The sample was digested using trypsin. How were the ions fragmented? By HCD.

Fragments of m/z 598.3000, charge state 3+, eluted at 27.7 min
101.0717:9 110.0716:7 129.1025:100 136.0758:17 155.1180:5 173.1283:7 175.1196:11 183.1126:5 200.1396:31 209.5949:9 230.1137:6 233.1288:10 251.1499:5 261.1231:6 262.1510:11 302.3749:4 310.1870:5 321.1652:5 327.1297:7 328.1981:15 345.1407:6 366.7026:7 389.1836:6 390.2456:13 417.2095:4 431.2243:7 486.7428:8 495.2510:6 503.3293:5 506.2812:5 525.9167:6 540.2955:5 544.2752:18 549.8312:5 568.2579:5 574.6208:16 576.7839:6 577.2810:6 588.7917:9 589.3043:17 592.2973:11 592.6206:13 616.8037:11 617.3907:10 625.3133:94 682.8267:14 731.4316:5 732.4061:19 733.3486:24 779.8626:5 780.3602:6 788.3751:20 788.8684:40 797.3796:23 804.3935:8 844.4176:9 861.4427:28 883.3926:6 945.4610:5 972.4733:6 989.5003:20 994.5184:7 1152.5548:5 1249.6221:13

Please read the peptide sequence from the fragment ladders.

In neutral form, the 3+ precursor at m/z 598.3000 has a mass of 1791.878 Da.

y ladder (C-terminus first), start = water + proton (19.018):
y1 175.1196: +156.1018 = R
y2 262.1510: +87.0314 = S
y3 390.2456: +128.0946 = K
y4 503.3293: +113.0837 = L/I
y6 732.4061: +229.0768 = tentatively D + N, order unknown
y7 861.4427: +129.0366 = E
y8 989.5003: +128.0576 = Q
y9 1152.5548: +163.0545 = Y
y10 1249.6221: +97.0673 = P
Going from the last y ion to the whole peptide (MH+): 543.26 = a gap (residues unknown)

b ladder (N-terminus first), start = proton (1.007):
b2 200.1396: +199.1323 = tentatively A + K, order unknown
b3 328.1981: +128.0585 = Q
b5 544.2752: +216.0771 = tentatively D + T, or E + S, order unknown
b7 804.3935: +260.1183 = tentatively L/I + M(+15.99), or P + Y, order unknown

Putting the steps together: {199.1323}Q{216.0771}PYQE{229.0768}LKSR. This is not a full sequence. L stands for leucine or isoleucine, which have the same mass.

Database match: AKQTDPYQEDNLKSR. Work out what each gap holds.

AK accounts for the 199.1323 gap (calc. 199.132).
TD accounts for the 216.0771 gap (calc. 216.075).
DN accounts for the 229.0768 gap (calc. 229.070).
The peptide's calculated mass is 1791.875 Da.

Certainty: 99%
Explained peaks:
m/z 625.3133: y10^2+
m/z 788.8684: y13-NH3^2+
m/z 200.1396: b2
m/z 861.4427: y7
m/z 733.3486: y12^2+
m/z 797.3796: y13^2+
m/z 788.3751: y13-H2O^2+
m/z 989.5003: y8
m/z 732.4061: y6
m/z 544.2752: b5
m/z 136.0758: imm(Y)
m/z 574.6208: y14^3+
m/z 328.1981: b3
m/z 682.8267: y11^2+
m/z 1249.6221: y10
m/z 592.6206: precursor-NH3^3+
m/z 390.2456: y3
m/z 592.2973: precursor-H2O^3+
m/z 616.8037: y10-NH3^2+
m/z 262.1510: y2
m/z 175.1196: y1
m/z 233.1288: int PY-CO
m/z 844.4176: y7-NH3
m/z 101.0717: imm(Q)
m/z 486.7428: y8-NH3^2+
m/z 804.3935: b7
m/z 366.7026: y6^2+
m/z 431.2243: y7^2+
m/z 327.1297: int QTD-H2O
m/z 261.1231: int PY
m/z 577.2810: y9^2+ 13C
m/z 389.1836: int PYQ
m/z 345.1407: int QTD
m/z 576.7839: y9^2+
m/z 972.4733: y8-NH3
m/z 495.2510: y8^2+
m/z 230.1137: int QT
m/z 503.3293: y4
m/z 183.1126: b2-NH3
m/z 1152.5548: y9
m/z 310.1870: b3-H2O
m/z 321.1652: b6^2+